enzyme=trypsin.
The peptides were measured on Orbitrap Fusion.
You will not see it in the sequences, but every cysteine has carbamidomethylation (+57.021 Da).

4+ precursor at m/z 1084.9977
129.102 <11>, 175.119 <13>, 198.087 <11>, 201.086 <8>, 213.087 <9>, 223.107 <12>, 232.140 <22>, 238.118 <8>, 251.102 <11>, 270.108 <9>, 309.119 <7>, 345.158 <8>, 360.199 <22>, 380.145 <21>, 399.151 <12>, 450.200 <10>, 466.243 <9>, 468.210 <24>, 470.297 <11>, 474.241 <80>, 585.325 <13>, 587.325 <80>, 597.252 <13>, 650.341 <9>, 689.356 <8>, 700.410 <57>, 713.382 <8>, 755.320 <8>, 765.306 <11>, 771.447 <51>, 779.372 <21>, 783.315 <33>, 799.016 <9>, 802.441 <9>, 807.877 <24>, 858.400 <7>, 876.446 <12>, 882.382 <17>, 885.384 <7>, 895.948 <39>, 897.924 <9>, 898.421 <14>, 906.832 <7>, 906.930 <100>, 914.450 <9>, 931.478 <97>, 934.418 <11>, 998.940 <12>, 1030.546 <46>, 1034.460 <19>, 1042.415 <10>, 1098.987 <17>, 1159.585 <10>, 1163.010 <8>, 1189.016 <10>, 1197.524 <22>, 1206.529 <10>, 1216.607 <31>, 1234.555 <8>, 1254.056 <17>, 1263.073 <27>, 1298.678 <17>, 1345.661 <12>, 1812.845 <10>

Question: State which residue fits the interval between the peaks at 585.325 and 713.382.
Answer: The separation is 128.057, consistent with glutamine (Q) at residue mass 128.059.

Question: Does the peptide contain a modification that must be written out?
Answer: Negative.

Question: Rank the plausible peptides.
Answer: KIDIDQYNEDNFKEDEAEQSIPTGPDEGEVCALLNQGR (almost certain)

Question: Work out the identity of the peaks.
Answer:
175.119 y1 +R
232.140 y2 +G
360.199 y3 +Q
474.241 y4 +N
587.325 y5 +L
700.410 y6 +L
771.447 y7 +A
931.478 y8 +C
466.243 y8²⁺
1030.546 y9 +V
1159.585 y10 +E
1216.607 y11 +G
1345.661 y12 +E
779.372 y14²⁺ +PD
807.877 y15²⁺ +G
858.400 y16²⁺ +T
1812.845 y17 +P
906.930 y17²⁺
470.297 b4
585.325 b5 +D
713.382 b6 +Q
876.446 b7 +Y
1234.555 b10 +NED
934.418 b15²⁺
998.940 b16²⁺ +E
1034.460 b17²⁺ +A
1098.987 b18²⁺ +E
1163.010 b19²⁺ +Q
1206.529 b20²⁺ +S
1263.073 b21²⁺ +I
914.450 y8-NH3
897.924 y17-H2O²⁺
898.421 y17-NH3²⁺
1197.524 b20-H2O²⁺
1254.056 b21-H2O²⁺
201.086 EA internal
213.087 PD internal
270.108 GPD internal
345.158 CAL internal
399.151 GPDE internal
468.210 PTGPD internal
597.252 PTGPDE internal

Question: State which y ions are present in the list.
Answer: y1, y2, y3, y4, y5, y6, y7, y8, y9, y10, y11, y12, y14, y15, y16 and y17.

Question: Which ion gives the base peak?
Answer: m/z 906.930 represents y17²⁺, namely the last 17 residues (PTGPDEGEVCALLNQGR), charge 2+.

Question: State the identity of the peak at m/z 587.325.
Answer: m/z 587.325, ion y5, the last 5 residues (LNQGR), charge 1+.

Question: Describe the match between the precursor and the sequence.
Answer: The theoretical value, m/z 1085.0001, yields a relative error of -2.2 ppm.